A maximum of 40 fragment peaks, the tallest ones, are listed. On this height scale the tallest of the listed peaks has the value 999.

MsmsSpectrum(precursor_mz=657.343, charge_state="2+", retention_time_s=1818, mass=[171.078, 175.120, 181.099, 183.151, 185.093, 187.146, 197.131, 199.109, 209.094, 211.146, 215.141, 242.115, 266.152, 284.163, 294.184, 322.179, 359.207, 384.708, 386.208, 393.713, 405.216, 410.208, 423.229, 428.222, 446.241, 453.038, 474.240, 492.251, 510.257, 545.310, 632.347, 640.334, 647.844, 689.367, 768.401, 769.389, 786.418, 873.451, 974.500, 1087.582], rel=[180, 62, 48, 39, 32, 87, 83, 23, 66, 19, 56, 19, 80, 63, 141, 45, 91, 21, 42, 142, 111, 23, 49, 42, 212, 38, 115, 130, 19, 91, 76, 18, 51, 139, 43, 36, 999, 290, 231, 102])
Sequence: Q[+0.9840]PLTSPGSVSPSR (prob. 99%)
Mods: deamidation on Q1; Formula: C55H92N16O21; Theoretical neutral mass: 1312.6623 Da; Share of listed intensity explained: 78%; Backbone bonds with an ion: 10 of 12
Peaks accounted for:
- 175.12: y_1
- 183.15: int(PL-CO)
- 185.09: int(SP)
- 187.15: int(LT-CO)
- 197.13: int(LT-H2O)
- 199.11: a_2
- 209.09: b_2-H2O
- 211.15: int(PL)
- 215.14: int(LT)
- 242.12: int(SPG)
- 266.15: int(VSP-H2O)
- 284.16: int(VSP)
- 322.18: b_3-H2O
- 359.21: y_3
- 384.71: y_8-H2O++
- 393.71: y_8++
- 423.23: b_4-H2O
- 428.22: int(PGSVS)
- 446.24: y_4
- 510.26: b_5-H2O
- 545.31: y_5
- 632.35: y_6
- 689.37: y_7
- 768.40: y_8-H2O
- 769.39: y_8-NH3
- 786.42: y_8
- 873.45: y_9
- 974.50: y_10
- 1087.58: y_11

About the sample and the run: Sample species: Homo sapiens. The sample was digested using trypsin. Fragmentation method: HCD.